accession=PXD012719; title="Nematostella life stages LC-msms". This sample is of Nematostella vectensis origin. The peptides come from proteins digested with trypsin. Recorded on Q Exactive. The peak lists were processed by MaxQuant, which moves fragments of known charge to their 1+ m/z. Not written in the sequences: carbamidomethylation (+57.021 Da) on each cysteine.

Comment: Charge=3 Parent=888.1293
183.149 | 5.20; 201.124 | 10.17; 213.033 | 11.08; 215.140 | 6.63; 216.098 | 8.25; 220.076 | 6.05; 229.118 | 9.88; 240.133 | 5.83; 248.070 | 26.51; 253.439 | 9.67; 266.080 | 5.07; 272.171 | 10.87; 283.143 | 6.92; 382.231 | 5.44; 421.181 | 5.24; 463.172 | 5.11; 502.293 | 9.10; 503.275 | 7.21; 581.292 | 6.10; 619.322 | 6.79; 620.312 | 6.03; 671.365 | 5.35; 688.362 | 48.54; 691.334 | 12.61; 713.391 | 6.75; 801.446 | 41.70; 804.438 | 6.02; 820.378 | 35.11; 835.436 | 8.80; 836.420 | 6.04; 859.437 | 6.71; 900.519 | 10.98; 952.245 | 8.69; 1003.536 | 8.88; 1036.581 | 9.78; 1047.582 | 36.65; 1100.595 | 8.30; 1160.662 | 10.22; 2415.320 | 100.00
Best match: SCSQQDVEILVDKLFVISLSEPR 0.90
Modifications: only the fixed ones
Molecular formula: C116H192N30O39S
Precursor mass error: -0.9 ppm
Share of listed intensity explained: 62%
Bonds covered: 9 of 22
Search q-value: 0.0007
Protein: Aspartate--tRNA ligase, cytoplasmic (NEMVEDRAFT_v1g205625, A7S265)
Species: Nematostella vectensis
Fragment annotation: y21 (2415.320); y6 (688.362); y7 (801.446); y9 (1047.582); b2 (248.070); y8 (900.519); y2 (272.171); y10 (1160.662); internal IS (201.124); internal VE (229.118); y18²⁺ (1036.581); y19²⁺ (1100.595); internal SQ (216.098); a2 (220.076)